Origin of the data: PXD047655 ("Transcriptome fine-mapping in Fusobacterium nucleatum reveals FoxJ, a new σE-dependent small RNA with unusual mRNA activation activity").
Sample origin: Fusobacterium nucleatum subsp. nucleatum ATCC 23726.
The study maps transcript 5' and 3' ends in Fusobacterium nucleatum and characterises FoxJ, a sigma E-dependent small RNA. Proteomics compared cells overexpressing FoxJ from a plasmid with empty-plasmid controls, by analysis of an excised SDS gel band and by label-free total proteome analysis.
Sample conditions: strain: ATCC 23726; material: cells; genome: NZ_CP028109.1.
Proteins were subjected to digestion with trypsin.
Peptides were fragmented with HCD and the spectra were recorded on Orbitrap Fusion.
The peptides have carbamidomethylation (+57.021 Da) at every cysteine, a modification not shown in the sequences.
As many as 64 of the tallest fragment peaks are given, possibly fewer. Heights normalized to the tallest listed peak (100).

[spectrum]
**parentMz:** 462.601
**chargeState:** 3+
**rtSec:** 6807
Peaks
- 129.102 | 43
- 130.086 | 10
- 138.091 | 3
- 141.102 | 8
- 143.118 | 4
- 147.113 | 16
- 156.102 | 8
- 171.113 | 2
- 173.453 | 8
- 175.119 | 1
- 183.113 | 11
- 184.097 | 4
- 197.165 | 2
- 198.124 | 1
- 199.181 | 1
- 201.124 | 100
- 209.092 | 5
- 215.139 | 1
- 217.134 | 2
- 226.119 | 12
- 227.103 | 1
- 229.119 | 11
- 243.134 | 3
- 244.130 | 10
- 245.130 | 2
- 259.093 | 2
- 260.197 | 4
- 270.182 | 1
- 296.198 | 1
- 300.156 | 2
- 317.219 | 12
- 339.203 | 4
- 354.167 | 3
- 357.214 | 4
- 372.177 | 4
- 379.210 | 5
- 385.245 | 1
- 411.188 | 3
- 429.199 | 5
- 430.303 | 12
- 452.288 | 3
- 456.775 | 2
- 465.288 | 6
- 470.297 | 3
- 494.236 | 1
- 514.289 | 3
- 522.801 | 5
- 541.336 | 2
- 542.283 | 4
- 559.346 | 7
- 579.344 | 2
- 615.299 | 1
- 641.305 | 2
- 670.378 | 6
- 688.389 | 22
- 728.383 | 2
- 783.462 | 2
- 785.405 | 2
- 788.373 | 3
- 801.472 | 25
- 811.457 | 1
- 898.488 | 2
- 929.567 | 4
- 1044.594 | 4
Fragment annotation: 129.102 = y1-H2O, 130.086 = y1-NH3, 143.118 = int(LG-CO), 147.113 = y1, 171.113 = int(LG), 201.124 = a2, 215.139 = int(IE-CO), 229.119 = b2, 243.134 = int(IE), 244.130 = int(DK), 259.093 = int(EE), 260.197 = y2, 300.156 = int(ELG), 317.219 = y3, 354.167 = int(IEE-H2O), 357.214 = int(LDK), 372.177 = int(IEE), 429.199 = int(EELG), 430.303 = y4, 456.775 = y8-NH3^2+, 465.288 = y8^2+, 470.297 = int(LLDK), 514.289 = y9-NH3^2+, 522.801 = y9^2+, 541.336 = y5-H2O, 559.346 = y5, 579.344 = y10^2+, 670.378 = y6-H2O, 688.389 = y6, 783.462 = y7-H2O, 801.472 = y7, 929.567 = y8, 1044.594 = y9
Proposed peptides:
  DLLDKIEELGIK, very strong
Elemental formula: C62H108N14O21; Calculated monoisotopic mass: 1384.7813 Da; Intensity explained: 76%; Bond coverage: 10 of 11; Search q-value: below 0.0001; Protein match: DNA-directed RNA polymerase subunit beta' (rpoC, Q8RHI7); Residues: 825-836; Taxon: Fusobacterium nucleatum; Order not fixed by the main ion series: D1-L2